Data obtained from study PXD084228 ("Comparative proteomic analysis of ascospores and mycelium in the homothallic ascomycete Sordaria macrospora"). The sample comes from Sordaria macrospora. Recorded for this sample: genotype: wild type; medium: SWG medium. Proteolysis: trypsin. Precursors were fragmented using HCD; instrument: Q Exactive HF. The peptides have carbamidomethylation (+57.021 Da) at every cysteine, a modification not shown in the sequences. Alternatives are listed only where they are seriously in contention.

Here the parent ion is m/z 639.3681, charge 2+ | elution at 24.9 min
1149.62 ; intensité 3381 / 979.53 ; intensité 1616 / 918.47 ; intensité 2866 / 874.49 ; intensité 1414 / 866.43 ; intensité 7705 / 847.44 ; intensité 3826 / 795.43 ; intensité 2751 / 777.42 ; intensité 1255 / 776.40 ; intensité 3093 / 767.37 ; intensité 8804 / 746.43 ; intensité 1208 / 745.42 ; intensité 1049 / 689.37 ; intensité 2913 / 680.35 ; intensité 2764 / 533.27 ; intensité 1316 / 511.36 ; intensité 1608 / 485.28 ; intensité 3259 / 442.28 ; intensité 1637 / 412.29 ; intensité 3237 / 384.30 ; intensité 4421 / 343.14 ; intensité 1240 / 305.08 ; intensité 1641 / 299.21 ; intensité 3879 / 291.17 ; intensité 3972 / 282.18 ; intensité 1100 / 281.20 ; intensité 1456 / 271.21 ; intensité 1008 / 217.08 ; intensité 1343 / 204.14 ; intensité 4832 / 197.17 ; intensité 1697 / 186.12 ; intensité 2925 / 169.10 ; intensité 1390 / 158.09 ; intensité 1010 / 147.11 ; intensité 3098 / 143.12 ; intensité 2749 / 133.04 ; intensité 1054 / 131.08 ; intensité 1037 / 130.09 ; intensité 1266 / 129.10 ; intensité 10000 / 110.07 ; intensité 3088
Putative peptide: KGLIVSFGNASGK [near certain, 99%]
Chemical formula: C57H96N16O17
Calculated monoisotopic mass: 1276.7139 Da
Error: +6.0 ppm
Bond coverage: 10 of 12
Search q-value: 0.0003
Species: Sordaria macrospora
Observed mass: 1276.722 Da
What each peak is:
129.10 → y1-H2O
767.37 → y8
866.43 → y9
204.14 → y2
384.30 → a4
291.17 → y3
299.21 → b3
1149.62 → y12
485.28 → b10-H2O++
412.29 → b4
147.11 → y1
186.12 → b2
680.35 → y7
979.53 → y10
511.36 → b5
281.20 → b3-H2O
169.10 → b2-NH3
533.27 → y6
130.09 → y1-NH3
282.18 → b3-NH3
271.21 → a3